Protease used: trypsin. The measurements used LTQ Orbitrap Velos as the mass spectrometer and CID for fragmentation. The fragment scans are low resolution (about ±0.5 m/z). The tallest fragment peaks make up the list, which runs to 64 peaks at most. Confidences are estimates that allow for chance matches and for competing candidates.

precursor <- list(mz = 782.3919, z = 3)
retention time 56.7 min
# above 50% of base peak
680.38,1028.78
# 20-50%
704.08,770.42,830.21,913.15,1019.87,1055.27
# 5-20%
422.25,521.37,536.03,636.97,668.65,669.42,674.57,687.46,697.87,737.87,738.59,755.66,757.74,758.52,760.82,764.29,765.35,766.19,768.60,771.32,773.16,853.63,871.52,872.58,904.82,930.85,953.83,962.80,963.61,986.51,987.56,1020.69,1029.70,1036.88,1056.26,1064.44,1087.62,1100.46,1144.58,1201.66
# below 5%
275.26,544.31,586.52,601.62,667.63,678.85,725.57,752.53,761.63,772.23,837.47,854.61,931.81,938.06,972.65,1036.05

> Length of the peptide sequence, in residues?
22 residues in total.

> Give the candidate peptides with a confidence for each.
AFAPQATAITTANTGM[Oxidation]NFVFQK
Confidence: very high

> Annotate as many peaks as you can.
680.38	b14^2+
1028.78	y19^2+
913.15	b18^2+
830.21	y15^2+
1055.27	y20-H2O^2+
871.52	b9
962.80	b19^2+
986.51	y8
422.25	y3
687.46	b7 or y12^2+
765.35	y6-NH3
737.87	y13^2+
1064.44	y20^2+
1201.66	y10
521.37	y4
872.58	b9 M+1
987.56	y8 M+1
1144.58	b12
1087.62	y9
766.19	y6-NH3 M+1
636.97	y11^2+
1036.05	b20^2+
972.65	b10
544.31	y9^2+
275.26	y2